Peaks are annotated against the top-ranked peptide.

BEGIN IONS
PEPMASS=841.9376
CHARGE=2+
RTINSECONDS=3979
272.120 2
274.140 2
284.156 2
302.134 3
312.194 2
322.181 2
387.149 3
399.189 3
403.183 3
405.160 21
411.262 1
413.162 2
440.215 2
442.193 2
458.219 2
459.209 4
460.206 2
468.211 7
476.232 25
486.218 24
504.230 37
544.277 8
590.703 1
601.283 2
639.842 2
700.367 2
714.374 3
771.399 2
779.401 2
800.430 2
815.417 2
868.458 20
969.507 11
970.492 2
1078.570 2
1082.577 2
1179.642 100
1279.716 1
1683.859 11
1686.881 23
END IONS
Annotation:
int. SDV 302.134
int. PIT 312.194
b4-18 387.149
int. SDVP 399.189
int. TSDV 403.183
b4 405.160
int. VPIT 411.262
a5 476.232
b5-18 486.218
b5 504.230
y4 544.277
b6 601.283
y6 700.367
b7 714.374
y7 771.399
b8 815.417
y8 868.458
y9 969.507
y11 1179.642
Peptide: TTSDVPITPAGVYSFK - 0.99
Molecular formula: C77H119N17O25 | Theoretical neutral mass: 1681.8563 Da | Precursor error: +2.6 ppm | Matched intensity: 78% | Source protein: Outer membrane protein beta-barrel domain-containing protein (Fjoh_1311, A5FKD0) | Termini: one end was not made by the enzyme | Residues the ladder does not order: T1-D4, G11-V12, Y13-K16

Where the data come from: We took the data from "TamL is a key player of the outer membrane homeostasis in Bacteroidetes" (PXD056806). The origin of the sample is Flavobacterium johnsoniae. Experimental condition: medium: CYE medium. Cleaved with trypsin. Mass spectrometer used: timsTOF Pro.